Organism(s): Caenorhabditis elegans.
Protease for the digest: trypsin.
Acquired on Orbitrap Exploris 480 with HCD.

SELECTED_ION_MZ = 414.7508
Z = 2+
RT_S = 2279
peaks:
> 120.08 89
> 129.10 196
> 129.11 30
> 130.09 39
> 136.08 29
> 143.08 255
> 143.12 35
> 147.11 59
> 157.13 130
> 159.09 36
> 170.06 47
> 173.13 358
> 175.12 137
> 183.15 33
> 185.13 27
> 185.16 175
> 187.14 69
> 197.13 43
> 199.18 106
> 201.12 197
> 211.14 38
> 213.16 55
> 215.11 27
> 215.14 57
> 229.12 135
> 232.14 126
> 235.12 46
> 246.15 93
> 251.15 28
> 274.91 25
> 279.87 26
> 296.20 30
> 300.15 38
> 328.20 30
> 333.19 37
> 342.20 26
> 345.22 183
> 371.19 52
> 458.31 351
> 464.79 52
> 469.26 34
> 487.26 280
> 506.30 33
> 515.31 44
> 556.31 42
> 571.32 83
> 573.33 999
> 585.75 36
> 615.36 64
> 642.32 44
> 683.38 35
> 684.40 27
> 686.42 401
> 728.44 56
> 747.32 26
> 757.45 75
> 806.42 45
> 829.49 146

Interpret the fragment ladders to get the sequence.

A neutral mass of 827.487 Da follows from the precursor at m/z 414.7508 with charge 2+.

Stepping through the y ions from the C-terminus, beginning from water plus a proton (19.018):
y1 175.12: +156.10 = R
y2 232.14: +57.02 = G
y3 345.22: +113.08 = L/I
y4 458.31: +113.09 = L/I
y5 573.33: +115.02 = D
y6 686.42: +113.09 = L/I
y7 757.45: +71.03 = A
MH+ - last y ion: 71.04 = A

In the b series, reading runs from the N-terminus and begins at a proton (1.007):
b2 143.08: +142.07 = a mass that would fit A + A
b4 371.19: +228.11 = a gap, perhaps D + L/I, or E + V, or M + P

Record: peptide AAIDLLGR, matched; mass 827.487 Da, calculated. Note that the steps do not separate L from I.

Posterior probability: 99%
Fragment assignments: y5 = 573.33; y6 = 686.42; y4 = 458.31; b2 = 143.08; internal ID-CO = 201.12; y3 = 345.22; y1 = 175.12; internal ID = 229.12; internal AI-CO = 157.13; y2 = 232.14; y7 = 757.45; b4 = 371.19; y5-NH3 = 556.31; internal AID = 300.15; imm(R) = 129.11; y3-NH3 = 328.20; internal AI = 185.13; y2-NH3 = 215.11; internal IDL = 342.20